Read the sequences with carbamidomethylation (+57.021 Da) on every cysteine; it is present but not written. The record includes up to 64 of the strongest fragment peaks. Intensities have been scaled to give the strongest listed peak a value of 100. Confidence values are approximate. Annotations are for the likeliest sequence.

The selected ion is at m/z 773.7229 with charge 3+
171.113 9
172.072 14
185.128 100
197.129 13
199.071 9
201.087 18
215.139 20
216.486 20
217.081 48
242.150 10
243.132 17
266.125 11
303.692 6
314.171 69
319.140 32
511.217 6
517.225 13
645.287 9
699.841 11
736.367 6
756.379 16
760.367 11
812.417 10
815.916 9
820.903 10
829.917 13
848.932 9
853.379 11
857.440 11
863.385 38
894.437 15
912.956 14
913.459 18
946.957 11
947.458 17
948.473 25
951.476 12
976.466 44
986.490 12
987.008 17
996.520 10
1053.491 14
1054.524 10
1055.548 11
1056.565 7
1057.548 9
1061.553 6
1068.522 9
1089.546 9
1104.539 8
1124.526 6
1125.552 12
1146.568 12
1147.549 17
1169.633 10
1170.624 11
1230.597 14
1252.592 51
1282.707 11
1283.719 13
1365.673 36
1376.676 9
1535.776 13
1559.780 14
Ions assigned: 185.128 = b2+, 314.171 = b3+, 217.081 = y2-H2O+, 976.466 = b10+, 863.385 = b9+, 948.473 = a10+, 913.459 = b19++ iso1, 947.458 = y19++ iso1, 912.956 = b19++, 1559.780 = b17+, 1230.597 = y12+, 986.490 = b20++, 1146.568 = b12+, 946.957 = y19++, 760.367 = y6+, 242.150 = int(AGI), 1089.546 = b11+, 848.932 = b18++, 1061.553 = a11+
What it could be: {"IAELGNDAGIIGAASLAHQFLES and a sodium ion in place of a proton (+21.982 Da), position not fixed by the fragments": "90%"}
Organism: Streptococcus mutans

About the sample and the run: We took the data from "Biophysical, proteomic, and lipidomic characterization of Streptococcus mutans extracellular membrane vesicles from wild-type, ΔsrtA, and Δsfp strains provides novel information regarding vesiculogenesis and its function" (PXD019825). Sample species: Streptococcus mutans serotype C. Conditions of this sample: material: cytoplasmic membrane; medium: Terleckyj defined medium; genotype: wild type. Protein cleavage by trypsin. The instrument in this experiment was Q Exactive HF.